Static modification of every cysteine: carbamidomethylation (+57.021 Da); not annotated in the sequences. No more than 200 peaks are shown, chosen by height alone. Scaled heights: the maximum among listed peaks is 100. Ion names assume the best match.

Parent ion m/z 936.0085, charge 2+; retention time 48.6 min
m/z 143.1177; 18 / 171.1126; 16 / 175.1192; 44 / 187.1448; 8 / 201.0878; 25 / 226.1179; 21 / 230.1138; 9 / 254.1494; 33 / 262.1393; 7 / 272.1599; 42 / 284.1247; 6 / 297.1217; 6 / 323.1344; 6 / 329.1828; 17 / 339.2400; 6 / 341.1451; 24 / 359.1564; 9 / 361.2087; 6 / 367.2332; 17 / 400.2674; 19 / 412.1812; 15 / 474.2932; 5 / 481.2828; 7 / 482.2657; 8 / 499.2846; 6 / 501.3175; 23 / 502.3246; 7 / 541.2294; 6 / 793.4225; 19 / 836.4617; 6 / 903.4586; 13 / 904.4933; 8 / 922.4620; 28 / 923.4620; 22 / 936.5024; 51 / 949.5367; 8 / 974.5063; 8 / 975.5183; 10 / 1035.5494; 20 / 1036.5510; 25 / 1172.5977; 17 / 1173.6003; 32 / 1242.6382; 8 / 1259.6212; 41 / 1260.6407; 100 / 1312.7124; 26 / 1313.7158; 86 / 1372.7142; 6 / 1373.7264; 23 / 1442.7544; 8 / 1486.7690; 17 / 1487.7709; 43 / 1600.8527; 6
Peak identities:
  175.1192 y1
  400.2674 y3
  501.3175 y4
  793.4225 y6
  922.4620 y7
  1035.5494 y8
  1172.5977 y9
  1259.6212 y10
  1372.7142 y11
  1486.7690 y12
  171.1126 b2
  272.1599 b3
  499.2846 b5
  836.4617 b8
  949.5367 b9
  254.1494 b3-H2O
  367.2332 b4-H2O
  481.2828 b5-H2O
  482.2657 b5-NH3
  143.1177 a2
  329.1828 TIN internal
  502.3246 y4 isotope
  923.4620 y7 isotope
  1036.5510 y8 isotope
Possible identities: {"GITINISHIEYETPKR": "99%"}
Chemical formula: C83H135N23O26
Calculated mass: 1869.9949 Da
Mass error: +4.1 ppm
Share of listed intensity explained: 44%
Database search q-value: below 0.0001
Protein match: Elongation factor Tu (tuf, A0ACD4B3X4)
Residues: 63-78
Neutral mass: 1870.002 Da
Residues whose order the peaks leave open: G1-I2, Y11-E12, P14-K15
Likely also present: EATGAEPQIAAQTEIVDK (2+), giving b2 201.0878, y2 262.1393, b4 359.1564, y3 361.2087, y4 474.2932, y12 1312.7124

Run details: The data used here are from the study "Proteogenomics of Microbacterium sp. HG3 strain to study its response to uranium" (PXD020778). In terms of species, the sample is from Microbacterium sp. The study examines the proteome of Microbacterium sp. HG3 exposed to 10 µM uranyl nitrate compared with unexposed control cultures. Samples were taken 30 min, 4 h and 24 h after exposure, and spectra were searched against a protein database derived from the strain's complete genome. Experimental condition: strain: HG3. Enzymatic digestion was performed using trypsin. MS used: Q Exactive HF.